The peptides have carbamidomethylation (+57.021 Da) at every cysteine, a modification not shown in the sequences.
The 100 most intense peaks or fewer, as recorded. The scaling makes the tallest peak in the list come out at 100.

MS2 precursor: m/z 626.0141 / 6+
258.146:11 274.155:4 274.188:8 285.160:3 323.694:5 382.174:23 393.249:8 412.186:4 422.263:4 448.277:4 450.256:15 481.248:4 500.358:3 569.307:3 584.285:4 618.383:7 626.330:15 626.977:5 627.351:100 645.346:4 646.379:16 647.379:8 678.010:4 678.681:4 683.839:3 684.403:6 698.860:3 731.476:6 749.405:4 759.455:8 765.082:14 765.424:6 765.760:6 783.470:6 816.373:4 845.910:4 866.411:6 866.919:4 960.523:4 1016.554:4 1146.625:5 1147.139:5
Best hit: RHGVPVIVDNTVATPYLLRPFEHGADIVVHSLTK
Confidence in the match: 0.90
Mods: none; Theoretical neutral mass: 3750.0369 Da; Mass error: +1.1 ppm; From protein: O-acetylhomoserine/O-acetylserine sulfhydrylase (metY, Q1LEF8); Position in protein: 175-208; Residues whose order the peaks leave open: R1-V4, V8-T14, P15-Y16, L17-I27, V29-H30, S31-K34
Peak identities:
  448.277 y4+
  684.403 y6+
  783.470 y7+
  1016.554 y18++
  1146.625 y20++
  450.256 b4+
  274.155 b5++
  646.379 b6+
  323.694 b6++
  759.455 b7+
  422.263 a4+
  618.383 a6+
  647.379 b6+ iso1

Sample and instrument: Organism: Cupriavidus metallidurans CH34. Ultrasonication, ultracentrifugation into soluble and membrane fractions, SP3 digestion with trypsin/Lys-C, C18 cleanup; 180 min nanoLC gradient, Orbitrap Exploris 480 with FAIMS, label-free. Recorded for this sample: medium: Tris-buffered mineral salt medium with sodium gluconate. Proteolytic enzyme: trypsin. Spectra from Orbitrap Exploris 480, fragmentation method HCD.